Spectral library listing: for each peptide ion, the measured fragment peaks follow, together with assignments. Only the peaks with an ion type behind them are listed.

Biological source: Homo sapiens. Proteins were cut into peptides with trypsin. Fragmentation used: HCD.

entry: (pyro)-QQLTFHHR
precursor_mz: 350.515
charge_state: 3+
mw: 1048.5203
mz_values: [101.07,110.07,112.09,120.08,157.11,158.09,175.12,187.14,197.13,212.10,215.14,221.13,223.07,225.12,240.10,249.12,257.14,275.13,285.14,294.17,295.15,298.66,312.18,325.19,336.16,340.18,344.84,353.18,368.17,386.18,396.72,405.72,437.20,449.24,461.24,596.31,697.36]
intensity_values: [3,45,5,30,2,6,67,13,14,29,8,54,9,100,58,6,3,3,13,6,3,65,81,2,7,14,8,3,6,12,13,51,2,94,41,33,13]
ann: ["Q immonium","H immonium","R-NH3 immonium","F immonium","y1-H2O","y1-NH3","y1","int LT-CO","int LT-H2O","a2","int LT","int TF-CO","b2-NH3","y3++","b2","int TF","int FH-CO","int HH","int FH","y2-H2O","y2-NH3","y4++","y2","a3","b3-NH3","y5-H2O++","precursor-NH3+++","b3","int TFH-H2O","int TFH","y6-H2O++","y6++","b4-NH3","y3","y7-NH3++","y4","y5"]
Match probability: 99%